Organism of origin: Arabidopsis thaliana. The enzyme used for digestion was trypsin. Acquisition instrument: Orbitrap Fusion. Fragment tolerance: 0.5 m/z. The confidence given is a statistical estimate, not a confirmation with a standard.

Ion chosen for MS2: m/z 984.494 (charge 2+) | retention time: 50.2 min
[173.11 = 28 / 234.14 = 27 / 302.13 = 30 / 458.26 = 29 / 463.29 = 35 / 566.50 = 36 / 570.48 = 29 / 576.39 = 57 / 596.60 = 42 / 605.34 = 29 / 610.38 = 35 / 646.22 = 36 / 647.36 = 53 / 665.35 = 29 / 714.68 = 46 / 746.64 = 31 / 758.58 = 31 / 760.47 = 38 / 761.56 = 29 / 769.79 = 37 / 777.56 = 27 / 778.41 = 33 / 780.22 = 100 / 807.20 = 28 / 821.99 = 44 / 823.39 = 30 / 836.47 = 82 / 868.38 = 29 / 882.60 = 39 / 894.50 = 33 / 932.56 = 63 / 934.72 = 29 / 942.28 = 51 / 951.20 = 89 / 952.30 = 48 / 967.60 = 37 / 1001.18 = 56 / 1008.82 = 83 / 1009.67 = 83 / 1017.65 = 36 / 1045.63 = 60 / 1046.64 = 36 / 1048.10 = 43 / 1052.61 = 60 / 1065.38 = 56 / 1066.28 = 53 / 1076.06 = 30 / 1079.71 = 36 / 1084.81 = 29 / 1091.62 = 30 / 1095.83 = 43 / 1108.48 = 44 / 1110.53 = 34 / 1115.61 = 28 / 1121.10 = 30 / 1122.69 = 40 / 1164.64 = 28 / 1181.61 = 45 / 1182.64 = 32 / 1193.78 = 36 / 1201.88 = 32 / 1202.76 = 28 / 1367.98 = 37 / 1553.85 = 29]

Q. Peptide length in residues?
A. It contains 19 residues.

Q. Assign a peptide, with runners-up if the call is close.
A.
  SLTLGESVEYEIALGSDGK | 0.99

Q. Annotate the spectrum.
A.
- 173.11: a2
- 302.13: b3
- 463.29: y5
- 576.39: y6
- 647.36: y7
- 760.47: y8
- 777.56: y15^2
- 1052.61: y10
- 1079.71: b10
- 1164.64: y11-17
- 1181.61: y11
- 1182.64: y11 M+1
- 1553.85: y15

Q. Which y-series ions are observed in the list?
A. y5, y6, y7, y8, y10, y11 and y15.

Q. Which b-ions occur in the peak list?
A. b3 and b10.

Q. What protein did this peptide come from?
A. Cold shock domain-containing protein 3 (CSP3, Q94C69), residues 50 to 68; it is shared, with other genes numbering 4.

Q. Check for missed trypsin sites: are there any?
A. Count: 0.